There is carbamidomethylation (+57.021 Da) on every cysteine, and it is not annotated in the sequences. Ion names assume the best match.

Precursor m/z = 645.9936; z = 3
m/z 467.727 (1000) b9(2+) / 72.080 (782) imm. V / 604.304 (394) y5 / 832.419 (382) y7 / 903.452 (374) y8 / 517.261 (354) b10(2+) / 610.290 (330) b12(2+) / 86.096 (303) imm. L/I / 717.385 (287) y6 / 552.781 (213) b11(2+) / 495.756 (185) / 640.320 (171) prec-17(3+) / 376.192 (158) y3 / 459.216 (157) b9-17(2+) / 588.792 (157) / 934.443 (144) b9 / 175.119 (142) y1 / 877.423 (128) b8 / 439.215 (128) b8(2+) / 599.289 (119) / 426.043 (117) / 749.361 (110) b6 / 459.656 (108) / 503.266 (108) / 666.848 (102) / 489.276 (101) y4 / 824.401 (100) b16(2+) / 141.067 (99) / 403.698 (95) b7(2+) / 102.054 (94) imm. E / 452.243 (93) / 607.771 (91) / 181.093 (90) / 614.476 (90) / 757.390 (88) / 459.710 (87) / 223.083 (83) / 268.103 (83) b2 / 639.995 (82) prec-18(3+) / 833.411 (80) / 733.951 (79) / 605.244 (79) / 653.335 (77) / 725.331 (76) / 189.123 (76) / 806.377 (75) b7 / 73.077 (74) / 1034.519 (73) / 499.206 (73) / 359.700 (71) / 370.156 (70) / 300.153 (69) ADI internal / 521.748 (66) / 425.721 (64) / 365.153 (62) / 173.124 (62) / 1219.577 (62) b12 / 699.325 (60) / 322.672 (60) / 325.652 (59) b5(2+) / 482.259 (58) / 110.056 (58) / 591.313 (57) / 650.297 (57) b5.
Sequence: [+43.0058]-SHRPEVGAGVADIDLSNR
Posterior probability: 75%
Could also be: none
Measured neutral mass: 1934.959 Da

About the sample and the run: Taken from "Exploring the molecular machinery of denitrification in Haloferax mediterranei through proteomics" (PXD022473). Sample: Haloferax mediterranei ATCC 33500. Sample details: strain: R-4 (ATCC 33500); material: membrane fraction (detergent micelles); genotype: wild type; treatment: anaerobic with 50 mM nitrate (denitrifying); time: 6 days anaerobic incubation; medium: 20% salt water with 0.5% yeast extract; extract: Triton X-100 solubilised membrane proteins; method: reversed-phase peptide LC, positive ESI QTOF, Auto MS/MS. The proteins underwent trypsin digestion. These are CID spectra.